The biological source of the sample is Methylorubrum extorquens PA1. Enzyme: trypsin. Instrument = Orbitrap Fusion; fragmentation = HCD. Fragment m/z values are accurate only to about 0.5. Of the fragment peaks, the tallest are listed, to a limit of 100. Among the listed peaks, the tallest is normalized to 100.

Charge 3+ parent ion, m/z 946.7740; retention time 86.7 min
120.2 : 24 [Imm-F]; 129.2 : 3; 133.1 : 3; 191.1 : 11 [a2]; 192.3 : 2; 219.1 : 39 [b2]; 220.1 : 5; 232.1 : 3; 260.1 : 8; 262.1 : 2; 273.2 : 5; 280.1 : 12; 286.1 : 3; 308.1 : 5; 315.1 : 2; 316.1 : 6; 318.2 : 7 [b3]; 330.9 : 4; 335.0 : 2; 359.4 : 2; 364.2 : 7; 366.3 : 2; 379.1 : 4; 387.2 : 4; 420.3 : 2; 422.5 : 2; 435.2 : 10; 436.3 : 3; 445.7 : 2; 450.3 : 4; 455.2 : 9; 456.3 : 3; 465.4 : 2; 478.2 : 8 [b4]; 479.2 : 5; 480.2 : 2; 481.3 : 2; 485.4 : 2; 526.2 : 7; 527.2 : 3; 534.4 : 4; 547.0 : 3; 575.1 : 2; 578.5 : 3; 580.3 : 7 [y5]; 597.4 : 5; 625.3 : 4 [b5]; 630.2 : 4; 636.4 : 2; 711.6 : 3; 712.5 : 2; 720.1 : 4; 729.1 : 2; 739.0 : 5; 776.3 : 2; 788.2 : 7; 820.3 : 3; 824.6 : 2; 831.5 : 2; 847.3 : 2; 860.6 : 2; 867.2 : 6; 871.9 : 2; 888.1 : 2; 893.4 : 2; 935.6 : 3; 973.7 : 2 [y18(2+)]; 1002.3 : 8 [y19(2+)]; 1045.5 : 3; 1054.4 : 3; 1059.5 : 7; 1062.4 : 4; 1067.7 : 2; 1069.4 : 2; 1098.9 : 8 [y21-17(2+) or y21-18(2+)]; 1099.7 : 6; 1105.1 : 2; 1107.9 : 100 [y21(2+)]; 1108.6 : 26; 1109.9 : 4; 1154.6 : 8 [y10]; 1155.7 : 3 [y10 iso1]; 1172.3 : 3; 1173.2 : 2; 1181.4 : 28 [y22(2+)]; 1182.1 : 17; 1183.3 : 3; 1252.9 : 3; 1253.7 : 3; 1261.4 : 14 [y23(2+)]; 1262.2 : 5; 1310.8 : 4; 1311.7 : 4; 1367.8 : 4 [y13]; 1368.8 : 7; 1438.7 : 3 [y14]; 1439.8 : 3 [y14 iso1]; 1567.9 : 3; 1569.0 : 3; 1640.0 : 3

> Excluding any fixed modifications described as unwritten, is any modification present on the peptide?
Yes (carbamidomethylation on C4 and carbamidomethylation on C9).

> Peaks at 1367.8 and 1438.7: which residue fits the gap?
The residue mass of alanine (A) is 71.0, which matches the gap of 70.9.

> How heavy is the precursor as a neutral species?
2837.300 Da [(m/z − 1.00728) × 3].

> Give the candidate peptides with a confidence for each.
FAVC(+57.02)FPNGC(+57.02)FAEAGGVSNELMTGFKK, very high

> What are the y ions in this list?
y5, y10, y13, y14, y18, y19, y21, y22 and y23.

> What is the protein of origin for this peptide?
Invasion-associated locus B family protein (BK022_24090, A0A1S1P127), residues 159 to 184.

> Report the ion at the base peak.
That peak, m/z 1107.9, is y21(2+): the last 21 residues (PNGCFAEAGGVSNELMTGFKK), charge 2+.

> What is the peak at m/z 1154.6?
The signal at m/z 1154.6 corresponds to y10, namely the last 10 residues (SNELMTGFKK), charge 1+.